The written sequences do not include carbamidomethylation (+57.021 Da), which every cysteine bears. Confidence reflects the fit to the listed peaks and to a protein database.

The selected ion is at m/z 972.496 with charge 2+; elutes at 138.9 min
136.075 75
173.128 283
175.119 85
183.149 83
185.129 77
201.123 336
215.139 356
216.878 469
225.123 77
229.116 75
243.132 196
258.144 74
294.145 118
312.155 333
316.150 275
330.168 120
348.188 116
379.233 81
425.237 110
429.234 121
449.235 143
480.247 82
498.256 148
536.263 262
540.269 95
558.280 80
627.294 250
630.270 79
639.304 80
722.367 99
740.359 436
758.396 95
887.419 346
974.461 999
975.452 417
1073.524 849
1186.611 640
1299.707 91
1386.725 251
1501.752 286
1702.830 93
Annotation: 173.13 is LS-CO internal, 201.12 is LS internal, 215.14 is a2, 225.12 is b2-H2O, 229.12 is LD internal, 243.13 is b2, 312.16 is b3-H2O, 316.15 is SLD internal, 330.17 is b3, 348.19 is y3, 425.24 is b4-H2O, 429.23 is LSLD internal, 449.24 is y4, 536.26 is y5, 540.27 is b5-H2O, 558.28 is b5, 627.29 is b6-H2O, 740.36 is y7, 758.40 is b7, 887.42 is y8, 974.46 is y9, 1073.52 is y10, 1186.61 is y11, 1299.71 is y12, 1386.73 is y13, 1501.75 is y14
Peptide call: ELSLDSLIVSFGFSTSNK
Confidence: 90%
Runners-up: n/a
PTMs: none
Chemical formula: C87H138N20O30
Explained intensity: 78%
Backbone bonds with an ion: 13 of 17
Source protein: Ferredoxin--NADP reductase (SMU_869, Q8DUN5)
Protein positions: 243-260
Taxon: Streptococcus mutans
Residues the ladder does not order: E1-L2, G12-F13, S16-K18

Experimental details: The analysed material came from Streptococcus mutans serotype C. Sample conditions: material: cytoplasmic membrane; medium: Terleckyj defined medium; genotype: srtA deletion. The peptides result from digestion with trypsin. MS instrument: Q Exactive HF.